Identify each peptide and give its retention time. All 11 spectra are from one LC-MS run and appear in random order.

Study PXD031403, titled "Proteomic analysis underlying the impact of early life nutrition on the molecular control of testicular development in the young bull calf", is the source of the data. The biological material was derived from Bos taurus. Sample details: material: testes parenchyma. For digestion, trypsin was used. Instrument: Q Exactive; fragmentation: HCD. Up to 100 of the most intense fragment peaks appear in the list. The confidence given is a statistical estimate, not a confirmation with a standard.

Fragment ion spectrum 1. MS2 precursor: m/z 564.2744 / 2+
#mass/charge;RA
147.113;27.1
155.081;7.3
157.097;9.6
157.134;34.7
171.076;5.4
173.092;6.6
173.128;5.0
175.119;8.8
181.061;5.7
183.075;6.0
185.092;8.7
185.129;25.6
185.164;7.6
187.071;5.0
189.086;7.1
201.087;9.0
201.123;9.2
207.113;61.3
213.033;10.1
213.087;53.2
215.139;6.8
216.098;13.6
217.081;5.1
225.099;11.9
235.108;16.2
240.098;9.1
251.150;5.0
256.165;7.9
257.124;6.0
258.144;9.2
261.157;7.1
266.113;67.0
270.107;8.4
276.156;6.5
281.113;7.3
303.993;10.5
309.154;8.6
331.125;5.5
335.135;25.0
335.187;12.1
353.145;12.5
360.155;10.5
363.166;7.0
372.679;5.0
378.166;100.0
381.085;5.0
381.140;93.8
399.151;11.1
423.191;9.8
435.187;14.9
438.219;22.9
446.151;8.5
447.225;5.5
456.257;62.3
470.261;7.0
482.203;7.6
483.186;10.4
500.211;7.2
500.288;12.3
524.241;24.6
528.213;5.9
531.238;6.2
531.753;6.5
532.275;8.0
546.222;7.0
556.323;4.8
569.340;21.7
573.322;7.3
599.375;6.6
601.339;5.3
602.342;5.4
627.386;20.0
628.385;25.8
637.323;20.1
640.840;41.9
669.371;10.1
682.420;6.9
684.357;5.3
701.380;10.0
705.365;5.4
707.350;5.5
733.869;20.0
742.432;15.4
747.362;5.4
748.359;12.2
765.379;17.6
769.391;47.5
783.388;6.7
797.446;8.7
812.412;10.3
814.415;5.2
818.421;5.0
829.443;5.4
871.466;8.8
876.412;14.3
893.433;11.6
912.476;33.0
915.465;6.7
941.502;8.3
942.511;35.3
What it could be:
- SFQQLTM[Oxidation]EK (confidence 99%)
Peak annotations:
ion	m/z
a2	207.113
y1	147.113
y4	524.241
y7-H2O^2+	438.219
y5	637.323
y6	765.379
b2	235.108
y7-NH3	876.412
y6-NH3	748.359
y7	893.433
y6-CH4SO	701.380
y3	423.191
y2-H2O	258.144
precursor-CH4SO^2+	532.275
y5-CH4SO	573.322
b3	363.166
y2	276.156
y7^2+	447.225
y7-CH4SO	829.443
Likely also present: SQDDIIPPSR, charge 2, m/z 564.29; its peaks: y1 175.119, b2 216.098, b3 331.125, b4 446.151, y4 456.257, y5 569.340, y8 912.476
tR = 36.4 min

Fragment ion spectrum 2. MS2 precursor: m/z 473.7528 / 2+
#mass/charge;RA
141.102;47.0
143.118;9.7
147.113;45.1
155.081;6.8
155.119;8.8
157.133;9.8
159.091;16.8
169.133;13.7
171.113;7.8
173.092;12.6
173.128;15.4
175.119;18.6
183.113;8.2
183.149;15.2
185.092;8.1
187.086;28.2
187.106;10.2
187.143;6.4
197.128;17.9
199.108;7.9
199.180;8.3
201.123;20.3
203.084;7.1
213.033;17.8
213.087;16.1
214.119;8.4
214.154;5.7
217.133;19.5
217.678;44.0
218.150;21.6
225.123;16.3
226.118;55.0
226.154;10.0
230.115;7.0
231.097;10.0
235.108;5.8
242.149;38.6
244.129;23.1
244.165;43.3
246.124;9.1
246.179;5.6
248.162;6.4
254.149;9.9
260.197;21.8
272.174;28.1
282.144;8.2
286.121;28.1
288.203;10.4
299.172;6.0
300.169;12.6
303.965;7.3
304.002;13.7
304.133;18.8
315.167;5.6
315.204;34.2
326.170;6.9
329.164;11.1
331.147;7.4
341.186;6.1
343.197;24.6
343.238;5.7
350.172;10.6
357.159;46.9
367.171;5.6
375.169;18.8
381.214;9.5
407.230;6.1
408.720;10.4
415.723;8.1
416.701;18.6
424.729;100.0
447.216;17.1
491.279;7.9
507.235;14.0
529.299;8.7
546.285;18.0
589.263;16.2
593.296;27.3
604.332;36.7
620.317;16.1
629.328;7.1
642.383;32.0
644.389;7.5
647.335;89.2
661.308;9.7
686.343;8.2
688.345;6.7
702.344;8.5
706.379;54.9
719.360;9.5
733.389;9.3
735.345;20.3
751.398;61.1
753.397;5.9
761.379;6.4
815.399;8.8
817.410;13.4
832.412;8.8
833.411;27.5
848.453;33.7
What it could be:
- LWTVNDAK (confidence 99%)
Peak annotations:
ion	m/z
y6	647.335
y1	147.113
a2	272.174
y7	833.411
y2	218.150
y2-NH3	201.123
y5	546.285
y4	447.216
imm W	159.091
b2	300.169
y7-H2O	815.399
y6-H2O	629.328
y3-H2O	315.167
tR = 44.0 min

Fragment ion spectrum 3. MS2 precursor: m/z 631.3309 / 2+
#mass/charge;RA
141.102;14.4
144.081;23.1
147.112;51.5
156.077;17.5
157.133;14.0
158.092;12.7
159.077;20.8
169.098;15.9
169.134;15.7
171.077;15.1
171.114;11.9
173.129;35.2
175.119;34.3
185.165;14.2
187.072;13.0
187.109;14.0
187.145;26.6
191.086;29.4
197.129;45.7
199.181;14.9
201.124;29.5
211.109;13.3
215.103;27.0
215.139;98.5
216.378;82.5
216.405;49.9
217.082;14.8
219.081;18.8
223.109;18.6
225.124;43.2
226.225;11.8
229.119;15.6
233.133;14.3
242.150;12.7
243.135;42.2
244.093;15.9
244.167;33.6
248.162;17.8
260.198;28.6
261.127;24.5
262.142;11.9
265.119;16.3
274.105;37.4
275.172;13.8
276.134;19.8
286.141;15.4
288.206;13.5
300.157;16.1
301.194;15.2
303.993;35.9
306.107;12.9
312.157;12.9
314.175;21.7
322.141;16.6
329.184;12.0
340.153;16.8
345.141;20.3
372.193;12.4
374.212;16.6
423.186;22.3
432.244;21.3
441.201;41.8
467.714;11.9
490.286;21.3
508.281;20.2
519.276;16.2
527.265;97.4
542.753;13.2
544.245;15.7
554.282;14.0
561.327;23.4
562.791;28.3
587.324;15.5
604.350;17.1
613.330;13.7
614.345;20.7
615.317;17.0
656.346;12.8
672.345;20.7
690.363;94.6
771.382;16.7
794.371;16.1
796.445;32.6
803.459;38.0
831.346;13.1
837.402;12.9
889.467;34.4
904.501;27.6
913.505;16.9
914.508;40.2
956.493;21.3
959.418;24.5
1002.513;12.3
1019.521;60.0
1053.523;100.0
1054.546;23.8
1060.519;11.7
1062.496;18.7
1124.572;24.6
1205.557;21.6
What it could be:
- ELDTIEAELTK (confidence 99%)
Peak annotations:
ion	m/z
a2	215.139
y6	690.363
y9	1019.521
y1	147.112
b2-H2O	225.124
b2	243.135
b4-H2O	441.201
y7	803.459
y8	904.501
y5	561.327
IEA internal	314.175
y4	490.286
y6-H2O	672.345
y2	248.162
b3-H2O	340.153
b5-H2O	554.282
y9-NH3	1002.513
tR = 66.8 min

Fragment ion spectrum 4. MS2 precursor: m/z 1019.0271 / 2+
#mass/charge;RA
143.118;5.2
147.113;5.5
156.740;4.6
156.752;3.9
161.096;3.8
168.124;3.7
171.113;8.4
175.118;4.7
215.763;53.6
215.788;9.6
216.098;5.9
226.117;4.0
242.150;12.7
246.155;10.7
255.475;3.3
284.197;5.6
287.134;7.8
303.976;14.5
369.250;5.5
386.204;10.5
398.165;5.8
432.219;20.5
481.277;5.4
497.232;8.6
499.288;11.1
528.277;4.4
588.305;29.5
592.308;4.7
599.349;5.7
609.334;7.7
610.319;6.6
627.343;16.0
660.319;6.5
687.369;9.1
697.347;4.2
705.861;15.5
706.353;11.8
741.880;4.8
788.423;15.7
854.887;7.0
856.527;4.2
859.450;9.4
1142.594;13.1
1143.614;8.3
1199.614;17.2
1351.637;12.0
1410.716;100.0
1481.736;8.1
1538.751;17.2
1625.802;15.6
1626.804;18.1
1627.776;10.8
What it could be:
- AVLQSGAPNGPWATVGVGEAR (confidence 99%)
Peak annotations:
ion	m/z
y14	1410.716
y6	588.305
y4	432.219
y17 iso1	1626.804
y16	1538.751
y12	1199.614
b7	627.343
y8	788.423
y17	1625.802
y14^2+	705.861
y11	1142.594
LQ internal	242.150
b5	499.288
y2	246.155
LQSG internal	386.204
y9	859.450
y7	687.369
b2	171.113
y15	1481.736
b7-H2O	609.334
b7-NH3	610.319
QS internal	216.098
a7	599.349
b3	284.197
b5-H2O	481.277
a2	143.118
y1	175.118
y14-NH3^2+	697.347
GAP internal	226.117
tR = 74.6 min

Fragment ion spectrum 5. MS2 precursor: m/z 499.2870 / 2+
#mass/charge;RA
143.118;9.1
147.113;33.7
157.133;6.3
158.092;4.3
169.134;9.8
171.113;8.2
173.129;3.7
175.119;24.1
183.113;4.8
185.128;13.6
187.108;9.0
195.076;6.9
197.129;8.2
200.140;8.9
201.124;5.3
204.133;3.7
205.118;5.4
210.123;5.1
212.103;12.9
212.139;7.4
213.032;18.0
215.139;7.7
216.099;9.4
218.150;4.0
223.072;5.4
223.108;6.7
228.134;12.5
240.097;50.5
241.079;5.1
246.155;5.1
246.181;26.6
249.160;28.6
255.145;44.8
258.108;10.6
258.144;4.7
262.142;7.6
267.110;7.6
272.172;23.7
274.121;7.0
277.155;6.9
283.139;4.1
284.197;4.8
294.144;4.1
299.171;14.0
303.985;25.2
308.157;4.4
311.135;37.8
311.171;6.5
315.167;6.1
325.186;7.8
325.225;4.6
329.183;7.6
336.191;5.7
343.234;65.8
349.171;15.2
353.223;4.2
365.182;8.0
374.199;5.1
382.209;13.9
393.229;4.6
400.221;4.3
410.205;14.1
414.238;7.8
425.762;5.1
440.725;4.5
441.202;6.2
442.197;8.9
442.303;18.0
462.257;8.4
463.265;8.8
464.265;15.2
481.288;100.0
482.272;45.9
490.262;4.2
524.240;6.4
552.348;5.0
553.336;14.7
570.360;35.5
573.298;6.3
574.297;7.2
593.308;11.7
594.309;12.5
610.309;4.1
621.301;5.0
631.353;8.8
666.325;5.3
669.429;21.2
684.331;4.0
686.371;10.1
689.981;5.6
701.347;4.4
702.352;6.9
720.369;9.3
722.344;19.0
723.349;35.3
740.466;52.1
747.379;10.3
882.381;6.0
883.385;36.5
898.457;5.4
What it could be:
- EQAVQVPVK (confidence 99%)
Peak annotations:
ion	m/z
y3	343.234
y7	740.466
b2-H2O	240.097
b3-H2O	311.135
y5	570.360
y1	147.113
y2	246.181
y6	669.429
y4	442.303
y5-NH3	553.336
b4-H2O	410.205
QAV internal	299.171
b2	258.108
QVP internal	325.186
b2-NH3	241.079
y3-H2O	325.225
Likely also present: IC[Carbamidomethyl]EEAFAR, charge 2, m/z 498.23; its peaks: y1 175.119, y2 246.155, b2 274.121, y4 464.265, y5 593.308, y6 722.344, y7 882.381
tR = 34.7 min

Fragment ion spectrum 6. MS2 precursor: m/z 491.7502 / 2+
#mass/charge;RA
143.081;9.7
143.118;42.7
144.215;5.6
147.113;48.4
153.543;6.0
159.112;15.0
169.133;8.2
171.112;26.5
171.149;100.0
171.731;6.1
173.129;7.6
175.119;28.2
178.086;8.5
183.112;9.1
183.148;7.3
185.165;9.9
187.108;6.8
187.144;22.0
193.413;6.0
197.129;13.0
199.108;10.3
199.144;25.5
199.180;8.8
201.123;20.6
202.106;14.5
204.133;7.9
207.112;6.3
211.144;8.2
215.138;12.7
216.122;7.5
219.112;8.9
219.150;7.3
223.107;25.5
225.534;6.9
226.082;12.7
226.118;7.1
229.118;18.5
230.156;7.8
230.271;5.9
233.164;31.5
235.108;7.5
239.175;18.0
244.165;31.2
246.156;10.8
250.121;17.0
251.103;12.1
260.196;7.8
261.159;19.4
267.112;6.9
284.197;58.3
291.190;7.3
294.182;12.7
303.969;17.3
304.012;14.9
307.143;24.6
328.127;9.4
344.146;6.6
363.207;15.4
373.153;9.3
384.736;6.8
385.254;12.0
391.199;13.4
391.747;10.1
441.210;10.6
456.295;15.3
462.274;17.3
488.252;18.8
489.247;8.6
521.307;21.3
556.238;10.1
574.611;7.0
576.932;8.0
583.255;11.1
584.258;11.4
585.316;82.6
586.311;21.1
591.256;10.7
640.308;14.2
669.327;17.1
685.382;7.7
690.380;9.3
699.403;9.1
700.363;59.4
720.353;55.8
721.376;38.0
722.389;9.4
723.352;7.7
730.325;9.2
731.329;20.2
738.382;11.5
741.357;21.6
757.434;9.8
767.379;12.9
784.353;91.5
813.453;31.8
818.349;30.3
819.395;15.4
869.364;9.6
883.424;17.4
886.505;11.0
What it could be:
- VVDLDM[Oxidation]FK (confidence 99%)
Peak annotations:
ion	m/z
a2	171.149
y6	784.353
y6-CH4SO	720.353
y1	147.113
b2	199.144
y7	883.424
y5	669.327
y2	294.182
y3	441.210
y4	556.238
tR = 56.9 min

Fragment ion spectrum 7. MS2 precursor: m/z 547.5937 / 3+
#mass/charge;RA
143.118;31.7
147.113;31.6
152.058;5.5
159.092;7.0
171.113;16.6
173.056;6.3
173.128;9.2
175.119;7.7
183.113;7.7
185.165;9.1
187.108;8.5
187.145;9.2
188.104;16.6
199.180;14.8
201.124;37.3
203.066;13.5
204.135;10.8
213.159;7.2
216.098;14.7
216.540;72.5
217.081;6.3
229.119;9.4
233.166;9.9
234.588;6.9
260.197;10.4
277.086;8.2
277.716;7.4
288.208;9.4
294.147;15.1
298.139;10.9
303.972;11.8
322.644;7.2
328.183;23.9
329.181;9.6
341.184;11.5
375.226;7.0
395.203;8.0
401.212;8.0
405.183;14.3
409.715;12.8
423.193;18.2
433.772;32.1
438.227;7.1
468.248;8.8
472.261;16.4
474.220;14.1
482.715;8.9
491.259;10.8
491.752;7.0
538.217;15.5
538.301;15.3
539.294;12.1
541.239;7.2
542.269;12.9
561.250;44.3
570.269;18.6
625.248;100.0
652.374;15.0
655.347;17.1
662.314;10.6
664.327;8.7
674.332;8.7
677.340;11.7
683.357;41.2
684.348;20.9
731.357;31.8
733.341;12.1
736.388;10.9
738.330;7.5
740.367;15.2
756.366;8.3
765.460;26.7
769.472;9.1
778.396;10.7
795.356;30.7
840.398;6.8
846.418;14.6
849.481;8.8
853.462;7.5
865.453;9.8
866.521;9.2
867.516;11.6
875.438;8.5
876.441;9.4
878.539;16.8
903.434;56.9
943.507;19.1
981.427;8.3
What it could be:
- GLDHFLYGLSDEM[Oxidation]K (confidence 99%)
Peak annotations:
ion	m/z
y5	625.248
b8	903.434
y5-CH4SO	561.250
b6	683.357
y7-CH4SO	731.357
a2	143.118
y1	147.113
y7	795.356
b5	570.269
b4	423.193
b2	171.113
y4	538.217
y2	294.147
b7	846.418
b4-H2O	405.183
y4-CH4SO	474.220
a5	542.269
a8 iso1	876.441
y6-CH4SO	674.332
a8	875.438
a4	395.203
y6	738.330
tR = 76.3 min

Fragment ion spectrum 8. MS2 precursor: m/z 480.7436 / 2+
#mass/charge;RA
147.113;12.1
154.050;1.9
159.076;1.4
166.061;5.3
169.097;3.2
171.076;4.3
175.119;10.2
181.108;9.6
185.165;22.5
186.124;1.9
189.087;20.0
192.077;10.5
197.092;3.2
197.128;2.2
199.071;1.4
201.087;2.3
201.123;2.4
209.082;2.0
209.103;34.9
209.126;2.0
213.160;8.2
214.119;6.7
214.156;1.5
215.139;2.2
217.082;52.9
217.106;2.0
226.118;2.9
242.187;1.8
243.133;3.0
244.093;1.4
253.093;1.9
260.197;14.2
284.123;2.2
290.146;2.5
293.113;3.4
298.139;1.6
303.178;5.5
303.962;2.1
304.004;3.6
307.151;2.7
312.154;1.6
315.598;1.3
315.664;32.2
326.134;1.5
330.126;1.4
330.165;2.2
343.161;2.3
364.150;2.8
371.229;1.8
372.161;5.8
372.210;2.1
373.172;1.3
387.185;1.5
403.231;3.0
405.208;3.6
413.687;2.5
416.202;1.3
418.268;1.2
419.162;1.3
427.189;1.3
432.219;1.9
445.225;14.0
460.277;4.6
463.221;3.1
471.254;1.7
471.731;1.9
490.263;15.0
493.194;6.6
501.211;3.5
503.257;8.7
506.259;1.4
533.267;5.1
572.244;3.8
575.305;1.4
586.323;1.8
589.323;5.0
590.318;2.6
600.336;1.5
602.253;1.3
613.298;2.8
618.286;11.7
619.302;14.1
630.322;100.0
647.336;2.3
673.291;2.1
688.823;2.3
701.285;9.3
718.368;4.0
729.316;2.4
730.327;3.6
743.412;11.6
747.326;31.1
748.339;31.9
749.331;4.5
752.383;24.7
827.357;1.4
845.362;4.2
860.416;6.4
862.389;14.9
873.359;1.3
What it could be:
- AHYEAEIK (confidence 99%)
Peak annotations:
ion	m/z
b2	209.103
y6	752.383
y2	260.197
y7^2+	445.225
y1	147.113
a2	181.108
b6	701.285
YEAE internal	493.194
y5	589.323
y4	460.277
b5	572.244
b4	501.211
YEA internal	364.150
y3-NH3	372.210
a6	673.291
y3-H2O	371.229
y2-H2O	242.187
tR = 21.5 min

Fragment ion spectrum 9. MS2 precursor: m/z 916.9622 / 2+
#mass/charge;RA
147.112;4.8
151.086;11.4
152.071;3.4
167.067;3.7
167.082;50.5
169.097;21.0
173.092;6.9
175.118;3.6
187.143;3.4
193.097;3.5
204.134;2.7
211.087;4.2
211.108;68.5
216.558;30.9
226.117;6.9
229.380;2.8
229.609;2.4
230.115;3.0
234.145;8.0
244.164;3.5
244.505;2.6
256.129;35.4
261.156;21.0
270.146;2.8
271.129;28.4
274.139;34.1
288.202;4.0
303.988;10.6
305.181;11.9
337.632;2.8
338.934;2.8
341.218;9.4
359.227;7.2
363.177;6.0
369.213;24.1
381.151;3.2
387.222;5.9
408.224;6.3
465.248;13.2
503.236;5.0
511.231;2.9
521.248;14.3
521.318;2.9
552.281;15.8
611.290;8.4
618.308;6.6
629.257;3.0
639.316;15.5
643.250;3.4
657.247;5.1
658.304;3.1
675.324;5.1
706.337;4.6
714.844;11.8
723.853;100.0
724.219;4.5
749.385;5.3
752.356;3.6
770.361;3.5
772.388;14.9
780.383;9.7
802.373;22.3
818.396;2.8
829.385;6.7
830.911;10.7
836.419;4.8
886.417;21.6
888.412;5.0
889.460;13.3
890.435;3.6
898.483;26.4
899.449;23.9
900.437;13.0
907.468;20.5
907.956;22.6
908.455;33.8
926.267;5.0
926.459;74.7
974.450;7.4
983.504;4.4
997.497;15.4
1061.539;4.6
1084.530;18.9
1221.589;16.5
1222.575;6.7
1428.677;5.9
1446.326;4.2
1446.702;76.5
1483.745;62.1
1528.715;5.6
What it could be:
- TATIPQHSAPGPGPTDASK (confidence 99%)
Peak annotations:
ion	m/z
y15^2+	723.853
y15	1446.702
y10	926.459
b3-H2O	256.129
b3	274.139
precursor-NH3^2+	908.455
b4-H2O	369.213
precursor-H2O^2+	907.956
AP internal	169.097
b9	907.468
y12	1084.530
y13	1221.589
y11	997.497
y8	772.388
y5	521.248
b9-H2O	889.460
y3	305.181
y15-H2O^2+	714.844
y17^2+	830.911
y16^2+	780.383
y13^2+	611.290
y2	234.145
a4	359.227
PQ internal	226.117
b2	173.092
y6	618.308
PQH internal	363.177
b4	387.222
y15-H2O	1428.677
b16	1528.715
b7	749.385
y7	675.324
y5-H2O	503.236
b8	836.419
y1	147.112
b11	1061.539
b9-NH3	890.435
y7-NH3	658.304
tR = 27.6 min

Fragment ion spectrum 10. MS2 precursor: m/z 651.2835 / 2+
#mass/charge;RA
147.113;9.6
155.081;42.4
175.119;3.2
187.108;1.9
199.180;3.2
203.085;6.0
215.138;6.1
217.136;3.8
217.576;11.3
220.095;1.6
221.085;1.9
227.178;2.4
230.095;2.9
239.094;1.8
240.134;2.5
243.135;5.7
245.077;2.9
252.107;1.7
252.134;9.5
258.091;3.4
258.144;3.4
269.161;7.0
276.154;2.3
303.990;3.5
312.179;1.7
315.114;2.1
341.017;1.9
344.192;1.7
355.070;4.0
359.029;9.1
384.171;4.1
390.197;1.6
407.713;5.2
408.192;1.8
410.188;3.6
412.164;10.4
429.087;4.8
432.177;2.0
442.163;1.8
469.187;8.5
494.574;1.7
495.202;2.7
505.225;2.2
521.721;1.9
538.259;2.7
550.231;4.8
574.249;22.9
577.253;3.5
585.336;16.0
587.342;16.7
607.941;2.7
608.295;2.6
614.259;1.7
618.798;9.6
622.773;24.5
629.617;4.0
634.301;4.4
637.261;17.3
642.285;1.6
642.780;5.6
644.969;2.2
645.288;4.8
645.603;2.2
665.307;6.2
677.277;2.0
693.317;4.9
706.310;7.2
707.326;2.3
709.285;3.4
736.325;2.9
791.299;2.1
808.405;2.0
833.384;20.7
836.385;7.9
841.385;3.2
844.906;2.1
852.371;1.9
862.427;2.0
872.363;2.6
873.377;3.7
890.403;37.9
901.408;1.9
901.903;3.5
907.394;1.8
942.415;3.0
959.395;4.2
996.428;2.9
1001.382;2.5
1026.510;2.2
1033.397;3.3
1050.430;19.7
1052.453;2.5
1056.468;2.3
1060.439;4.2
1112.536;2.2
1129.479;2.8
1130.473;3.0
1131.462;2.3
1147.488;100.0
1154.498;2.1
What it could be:
- GPPC[Carbamidomethyl]GPVSC[Carbamidomethyl]NEK (confidence 99%)
Peak annotations:
ion	m/z
y10	1147.488
b2	155.081
y8	890.403
y11^2+	622.773
y10^2+	574.249
y7	833.384
y9	1050.430
y5	637.261
b4	412.164
y1	147.113
b3	252.134
b5	469.187
b7	665.307
y4	550.231
a4	384.171
y8-NH3	873.377
y2-H2O	258.144
PC[Carbamidomethyl] internal	258.091
PC[Carbamidomethyl]-CO internal	230.095
y6	736.325
y10-H2O	1129.479
y2	276.154
PC[Carbamidomethyl]G internal	315.114
VS internal	187.108
y7-H2O^2+	408.192
y11-NH3^2+	614.259
y3	390.197
precursor-H2O^2+	642.285
tR = 22.8 min

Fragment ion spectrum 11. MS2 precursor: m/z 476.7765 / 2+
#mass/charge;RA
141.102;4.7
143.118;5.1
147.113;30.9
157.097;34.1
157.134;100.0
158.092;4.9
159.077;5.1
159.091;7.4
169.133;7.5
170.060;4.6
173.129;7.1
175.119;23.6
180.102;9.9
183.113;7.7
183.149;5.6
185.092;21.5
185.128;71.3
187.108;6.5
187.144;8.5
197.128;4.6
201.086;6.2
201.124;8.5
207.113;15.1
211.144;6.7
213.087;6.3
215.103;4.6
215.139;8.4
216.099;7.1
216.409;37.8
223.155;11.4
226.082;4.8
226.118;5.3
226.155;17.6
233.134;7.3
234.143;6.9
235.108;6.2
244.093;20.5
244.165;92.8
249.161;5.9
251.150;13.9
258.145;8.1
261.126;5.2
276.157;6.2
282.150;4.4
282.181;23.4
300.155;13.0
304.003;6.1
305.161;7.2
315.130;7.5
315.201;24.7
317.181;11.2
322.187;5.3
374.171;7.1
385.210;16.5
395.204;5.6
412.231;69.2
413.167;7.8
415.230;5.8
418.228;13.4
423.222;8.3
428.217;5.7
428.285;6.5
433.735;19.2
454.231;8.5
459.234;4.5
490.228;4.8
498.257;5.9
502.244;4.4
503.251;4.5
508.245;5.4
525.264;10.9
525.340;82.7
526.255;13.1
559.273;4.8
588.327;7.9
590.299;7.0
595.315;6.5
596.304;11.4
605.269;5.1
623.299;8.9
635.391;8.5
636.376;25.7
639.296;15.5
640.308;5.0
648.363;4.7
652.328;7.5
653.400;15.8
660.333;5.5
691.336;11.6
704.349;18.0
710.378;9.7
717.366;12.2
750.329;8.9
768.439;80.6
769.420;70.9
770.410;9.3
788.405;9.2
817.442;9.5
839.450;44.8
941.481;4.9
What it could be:
- LADQPLAPK (confidence 99%)
Peak annotations:
ion	m/z
a2	157.134
y2	244.165
y5	525.340
y7	768.439
b2	185.128
y8	839.450
y1	147.113
y6-NH3	636.376
y3	315.201
PLA internal	282.181
DQ internal	244.093
y2-H2O	226.155
y6	653.400
b3	300.155
b5	525.264
DQPL internal	454.231
ADQ internal	315.130
DQ-CO internal	216.099
PL internal	211.144
y4	428.285
b4	428.217
PL-CO internal	183.149
b5-NH3	508.245
QP internal	226.118
b3-H2O	282.150
tR = 32.0 min